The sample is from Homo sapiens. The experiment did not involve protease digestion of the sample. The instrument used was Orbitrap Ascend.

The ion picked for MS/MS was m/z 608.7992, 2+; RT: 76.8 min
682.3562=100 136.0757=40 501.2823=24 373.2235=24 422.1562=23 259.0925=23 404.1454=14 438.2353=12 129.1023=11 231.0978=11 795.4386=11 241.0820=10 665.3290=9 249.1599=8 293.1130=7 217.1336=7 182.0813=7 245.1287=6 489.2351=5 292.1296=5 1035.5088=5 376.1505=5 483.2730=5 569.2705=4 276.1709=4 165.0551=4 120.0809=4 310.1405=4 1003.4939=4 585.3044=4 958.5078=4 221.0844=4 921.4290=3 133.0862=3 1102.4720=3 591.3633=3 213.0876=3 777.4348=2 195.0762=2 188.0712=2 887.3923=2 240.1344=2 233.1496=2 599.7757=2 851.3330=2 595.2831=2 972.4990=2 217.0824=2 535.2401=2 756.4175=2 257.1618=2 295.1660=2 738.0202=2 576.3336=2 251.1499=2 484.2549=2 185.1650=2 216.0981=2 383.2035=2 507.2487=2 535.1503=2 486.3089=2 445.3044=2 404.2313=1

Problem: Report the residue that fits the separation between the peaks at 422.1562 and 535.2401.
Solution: A difference of 113.0839 is observed; it matches leucine or isoleucine (L/I), residue mass 113.0841.

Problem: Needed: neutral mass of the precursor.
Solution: Applying (m/z − 1.00728) × 2 yields 1215.584 Da.

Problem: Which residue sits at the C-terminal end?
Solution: It is tyrosine (Y).

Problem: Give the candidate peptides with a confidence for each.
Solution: EEYIPFKQY [firm]

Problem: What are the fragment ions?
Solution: [(682.3562, "y5"), (136.0757, "immonium Y"), (501.2823, "internal-PFKQ"), (373.2235, "internal-PFK"), (422.1562, "b3"), (259.0925, "b2"), (404.1454, "b3-H2O"), (438.2353, "y3"), (231.0978, "a2"), (795.4386, "y6"), (241.0820, "b2-H2O"), (665.3290, "y5-NH3"), (293.1130, "y2-NH3"), (217.1336, "internal-PF-CO"), (182.0813, "y1"), (245.1287, "internal-PF"), (292.1296, "y2-H2O"), (1035.5088, "b8"), (276.1709, "internal-FK"), (120.0809, "immonium F"), (310.1405, "y2"), (585.3044, "y4"), (958.5078, "y7"), (535.2401, "b4"), (257.1618, "internal-KQ"), (507.2487, "a4"), (486.3089, "internal-IPFK"), (404.2313, "internal-FKQ")]

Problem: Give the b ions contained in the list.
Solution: b2, b3, b4 and b8.